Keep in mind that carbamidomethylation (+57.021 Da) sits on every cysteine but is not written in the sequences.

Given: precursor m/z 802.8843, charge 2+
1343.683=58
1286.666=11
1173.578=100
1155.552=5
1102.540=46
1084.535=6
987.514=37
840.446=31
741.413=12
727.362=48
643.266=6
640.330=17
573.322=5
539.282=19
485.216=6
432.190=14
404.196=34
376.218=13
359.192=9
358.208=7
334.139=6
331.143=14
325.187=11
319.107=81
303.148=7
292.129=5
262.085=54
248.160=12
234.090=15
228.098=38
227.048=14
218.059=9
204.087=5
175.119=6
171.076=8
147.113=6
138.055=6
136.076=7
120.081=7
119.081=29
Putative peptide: TCGIADFLSTYQTK
Estimated probability: 99%
PTMs: only the fixed ones
Intensity explained: 82%
Bonds covered: 12 of 13
Protein's organism: Homo sapiens
Precursor neutral mass: 1603.754 Da
Termini: one end was not made by the enzyme
Order not shown by the fragments: T1-C2
Peak annotations:
120.081	immonium F
136.076	immonium Y
147.113	y1
218.059	internal CG
234.090	a2
248.160	y2
262.085	b2
292.129	internal YQ
319.107	b3
331.143	internal CGI
334.139	internal ADF
358.208	y3-H2O
359.192	y3-NH3
376.218	y3
404.196	a4
432.190	b4
485.216	b5-H2O
539.282	y4
640.330	y5
727.362	y6
840.446	y7
987.514	y8
1084.535	y9-H2O
1102.540	y9
1173.578	y10
1286.666	y11
1343.683	y12

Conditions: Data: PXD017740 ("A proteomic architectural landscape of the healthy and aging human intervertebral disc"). This sample is of Homo sapiens origin. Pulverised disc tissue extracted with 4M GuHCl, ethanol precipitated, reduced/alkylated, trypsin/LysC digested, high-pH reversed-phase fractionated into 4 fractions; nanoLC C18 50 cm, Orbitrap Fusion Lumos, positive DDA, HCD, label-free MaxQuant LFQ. The sample: material: intervertebral disc; extract: 4M guanidine hydrochloride extract, tryptic peptides; fraction: high pH reversed-phase fraction 2. Protease: trypsin. MS instrument: Orbitrap Fusion Lumos | fragmentation: HCD.